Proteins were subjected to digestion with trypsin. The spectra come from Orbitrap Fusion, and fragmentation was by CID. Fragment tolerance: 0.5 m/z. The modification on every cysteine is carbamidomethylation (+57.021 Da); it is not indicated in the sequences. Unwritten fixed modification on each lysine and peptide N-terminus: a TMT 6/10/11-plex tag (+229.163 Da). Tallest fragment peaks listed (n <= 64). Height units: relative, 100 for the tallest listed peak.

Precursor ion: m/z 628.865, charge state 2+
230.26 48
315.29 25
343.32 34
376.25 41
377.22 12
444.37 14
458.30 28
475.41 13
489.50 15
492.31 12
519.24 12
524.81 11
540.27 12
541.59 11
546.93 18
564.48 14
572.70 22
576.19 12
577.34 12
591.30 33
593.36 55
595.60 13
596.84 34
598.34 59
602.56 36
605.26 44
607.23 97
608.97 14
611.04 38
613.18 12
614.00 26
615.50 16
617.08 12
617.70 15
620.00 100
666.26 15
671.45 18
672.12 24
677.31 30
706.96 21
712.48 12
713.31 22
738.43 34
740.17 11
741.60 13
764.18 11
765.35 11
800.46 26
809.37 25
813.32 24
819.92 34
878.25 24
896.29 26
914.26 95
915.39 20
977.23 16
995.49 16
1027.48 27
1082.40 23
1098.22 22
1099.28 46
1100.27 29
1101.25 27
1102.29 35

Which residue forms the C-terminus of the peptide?
R (arginine).

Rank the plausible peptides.
1. ITFFASVSR [confident]

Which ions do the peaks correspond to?
prec-18^2+ at 620.00, y8 at 914.26, b1 at 343.32, b4 at 738.43, b3 at 591.30, b6 or y8-18 at 896.29, a1 at 315.29, b5 at 809.37, y7 at 813.32, b8 at 1082.40, y8 M+1 at 915.39, b7 at 995.49, y6 at 666.26, b2 at 444.37, y5 at 519.24

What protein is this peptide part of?
Intraflagellar transport protein 140 homolog (IFT140, Q96RY7), residues 1234 to 1242.

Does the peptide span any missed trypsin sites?
No missed cleavages.

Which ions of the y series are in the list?
y5, y6, y7 and y8.